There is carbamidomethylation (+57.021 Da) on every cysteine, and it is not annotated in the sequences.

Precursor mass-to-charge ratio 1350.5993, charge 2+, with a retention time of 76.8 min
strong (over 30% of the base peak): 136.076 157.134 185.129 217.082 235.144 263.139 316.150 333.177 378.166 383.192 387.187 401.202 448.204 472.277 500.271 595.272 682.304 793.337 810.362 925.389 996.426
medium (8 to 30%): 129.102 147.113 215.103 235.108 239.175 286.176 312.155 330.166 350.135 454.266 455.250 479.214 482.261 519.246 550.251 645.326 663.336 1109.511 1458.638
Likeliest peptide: ALTDVYVDSYDGYELADQSFDGEK (99%)
PTMs: none
Elemental formula: C119H170N26O46
Monoisotopic mass: 2699.1763 Da
Intensity explained: 89%
Cleavages seen: 15 of 23
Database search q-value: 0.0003
Organism: Treponema denticola
Precursor neutral mass: 2699.184 Da
Explained peaks: 185.129 [b2]; 333.177 [y3]; 401.202 [b4]; 157.134 [a2]; 316.150 [y3-NH3]; 136.076 [Imm-Y]; 682.304 [y6]; 500.271 [b5]; 448.204 [y4]; 263.139 [int VY]; 383.192 [b4-H2O]; 378.166 [int DVY]; 925.389 [y8]; 472.277 [a5]; 996.426 [y9]; 217.082 [int TD]; 793.337 [y7-NH3]; 235.144 [int VY-CO]; 595.272 [y5]; 810.362 [y7]; 482.261 [b5-H2O]; 147.113 [y1]; 286.176 [b3]; 330.166 [int LTD]; 1109.511 [y10]; 1458.638 [y13]; 663.336 [b6]; 479.214 [int TDVY]; 215.103 [int DV]; 645.326 [b6-H2O]; 129.102 [y1-H2O]; 312.155 [int LTD-H2O]; 235.108 [int SF]; 350.135 [int GYE]

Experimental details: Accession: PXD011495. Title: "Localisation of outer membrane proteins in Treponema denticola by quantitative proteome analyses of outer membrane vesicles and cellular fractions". Sample organism: Treponema denticola ATCC 35405. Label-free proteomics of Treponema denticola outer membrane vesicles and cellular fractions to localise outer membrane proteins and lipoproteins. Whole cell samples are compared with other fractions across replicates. Conditions of this sample: strain: ATCC 35405. Proteins were subjected to digestion with trypsin. The instrument was Q Exactive, and the fragmentation method was HCD.